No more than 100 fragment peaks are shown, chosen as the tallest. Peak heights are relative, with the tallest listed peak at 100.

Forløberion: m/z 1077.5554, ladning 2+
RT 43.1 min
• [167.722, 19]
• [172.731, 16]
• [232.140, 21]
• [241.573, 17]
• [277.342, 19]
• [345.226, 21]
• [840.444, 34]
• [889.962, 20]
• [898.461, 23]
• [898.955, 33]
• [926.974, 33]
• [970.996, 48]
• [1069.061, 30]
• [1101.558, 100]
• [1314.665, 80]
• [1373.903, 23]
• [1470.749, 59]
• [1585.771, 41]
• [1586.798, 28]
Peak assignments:
mz,ion
232.140,y2
345.226,y3
840.444,b9
898.461,y17^2
898.955,y17^2+i
926.974,y18^2
1101.558,y10
1314.665,y12
1470.749,y14
1585.771,y15
Rank 1: TLSGPIDGVNVGQEVEDVLGR - good
Mods: none; Molecular formula: C91H152N26O34; Monoisotopic mass: 2153.0964 Da; Mass error: -0.1 ppm; Matched intensity: 67%; Backbone bonds with an ion: 8 of 20; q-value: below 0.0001; Taxon: Ferrimicrobium acidiphilum

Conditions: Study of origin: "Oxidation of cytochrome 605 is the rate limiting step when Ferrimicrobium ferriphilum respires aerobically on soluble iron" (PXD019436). Organism: Ferrimicrobium acidiphilum DSM 19497. Conditions of this sample: strain: DSM 19497; material: cells. The proteins underwent trypsin digestion. Measured on Orbitrap Fusion (HCD).